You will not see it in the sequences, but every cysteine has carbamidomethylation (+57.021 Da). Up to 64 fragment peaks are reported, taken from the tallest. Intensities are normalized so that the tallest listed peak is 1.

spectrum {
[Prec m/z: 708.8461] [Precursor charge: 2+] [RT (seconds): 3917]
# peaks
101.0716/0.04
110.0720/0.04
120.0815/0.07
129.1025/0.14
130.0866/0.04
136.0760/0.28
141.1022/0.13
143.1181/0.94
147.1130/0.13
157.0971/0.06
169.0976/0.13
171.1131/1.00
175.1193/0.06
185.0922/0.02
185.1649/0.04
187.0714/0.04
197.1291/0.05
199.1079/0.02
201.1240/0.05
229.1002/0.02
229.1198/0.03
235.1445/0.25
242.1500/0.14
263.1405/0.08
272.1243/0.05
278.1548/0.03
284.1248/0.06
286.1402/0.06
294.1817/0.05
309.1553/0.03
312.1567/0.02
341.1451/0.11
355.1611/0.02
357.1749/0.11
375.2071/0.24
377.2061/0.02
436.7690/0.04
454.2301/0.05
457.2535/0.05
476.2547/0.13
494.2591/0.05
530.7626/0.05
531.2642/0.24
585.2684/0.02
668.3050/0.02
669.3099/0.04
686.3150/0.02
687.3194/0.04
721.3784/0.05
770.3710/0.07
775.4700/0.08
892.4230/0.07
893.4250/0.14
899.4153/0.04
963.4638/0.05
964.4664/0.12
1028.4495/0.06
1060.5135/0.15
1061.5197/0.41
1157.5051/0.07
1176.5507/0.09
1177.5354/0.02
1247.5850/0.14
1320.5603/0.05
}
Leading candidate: AVADPAGDLMTPMK, 0.99
Chemical formula: C60H101N15O20S2; Calculated mass: 1415.6789 Da; Mass error: -0.9 ppm; Backbone bonds with an ion: 9 of 13; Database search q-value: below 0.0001; Taxon: Paracoccus denitrificans; Order not fixed by the main ion series: A1-V2, G7-M10
Identified fragments: 147.1130 = y1; 278.1548 = y2; 375.2071 = y3; 476.2547 = y4; 892.4230 = y8; 963.4638 = y9; 1060.5135 = y10; 530.7626 = y10++; 171.1131 = b2; 242.1500 = b3; 357.1749 = b4; 454.2301 = b5; 129.1025 = y1-H2O; 130.0866 = y1-NH3; 143.1181 = a2; 141.1022 = int PA-CO; 169.0976 = int PA; 187.0714 = int AD; 199.1079 = int TP; 201.1240 = int DL-CO; 229.1002 = int PM; 229.1198 = int DL; 284.1248 = int ADP; 286.1402 = int VAD; 341.1451 = int DPAG; 355.1611 = int ADPA; 585.2684 = int PAGDLM

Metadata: Sample organism: Paracoccus denitrificans PD1222. Experimental condition: strain: PD1222; material: cells; time: mid-exponential phase; extract: SDS lysate, tryptic peptides (SP3). Protein cleavage by trypsin. Acquired on Q Exactive.